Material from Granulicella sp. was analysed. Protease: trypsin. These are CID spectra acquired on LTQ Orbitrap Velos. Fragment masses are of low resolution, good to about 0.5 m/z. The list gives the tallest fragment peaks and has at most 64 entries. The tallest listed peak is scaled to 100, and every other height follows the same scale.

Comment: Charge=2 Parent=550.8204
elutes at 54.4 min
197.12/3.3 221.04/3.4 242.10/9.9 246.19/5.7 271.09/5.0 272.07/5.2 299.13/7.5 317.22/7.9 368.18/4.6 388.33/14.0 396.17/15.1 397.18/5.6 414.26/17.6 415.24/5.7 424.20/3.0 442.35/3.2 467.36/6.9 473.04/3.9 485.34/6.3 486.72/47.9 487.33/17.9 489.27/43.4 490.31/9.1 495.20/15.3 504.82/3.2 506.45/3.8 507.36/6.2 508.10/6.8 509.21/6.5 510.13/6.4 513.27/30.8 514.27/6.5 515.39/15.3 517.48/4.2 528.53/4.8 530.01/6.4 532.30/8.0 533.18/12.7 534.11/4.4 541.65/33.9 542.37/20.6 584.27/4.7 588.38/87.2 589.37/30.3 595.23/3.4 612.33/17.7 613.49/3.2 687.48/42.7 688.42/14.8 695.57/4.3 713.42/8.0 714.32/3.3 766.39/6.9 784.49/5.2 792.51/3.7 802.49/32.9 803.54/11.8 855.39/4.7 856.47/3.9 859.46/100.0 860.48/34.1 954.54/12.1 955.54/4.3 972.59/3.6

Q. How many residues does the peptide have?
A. It contains 12 residues.

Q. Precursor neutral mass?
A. (m/z − 1.00728) × 2 = 1099.626 Da.

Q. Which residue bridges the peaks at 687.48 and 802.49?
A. The residue matching the gap of 115.01 is aspartate (D), residue mass 115.03.

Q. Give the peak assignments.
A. 242.10 = b3; 246.19 = y2; 271.09 = a4; 317.22 = y3; 388.33 = y4; 396.17 = b5-H2O; 414.26 = b5; 415.24 = b5 isotope; 486.72 = y10^2; 489.27 = y5; 490.31 = y5 isotope; 495.20 = b6-H2O; 513.27 = b6; 514.27 = b6 isotope; 515.39 = y11^2; 541.65 = precursor-H2O^2; 588.38 = y6; 589.37 = y6 isotope; 612.33 = b7; 613.49 = b7 isotope; 687.48 = y7; 688.42 = y7 isotope; 713.42 = b8; 714.32 = b8 isotope; 766.39 = b9-H2O; 802.49 = y8; 803.54 = y8 isotope; 855.39 = b10; 859.46 = y9; 860.48 = y9 isotope; 954.54 = b11; 972.59 = y10

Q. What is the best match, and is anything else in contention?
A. AGLGDVVTAAVK
Match probability: 0.99

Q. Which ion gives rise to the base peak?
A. You are looking at y9 at m/z 859.46, which corresponds to the last 9 residues (GDVVTAAVK), charge 1+.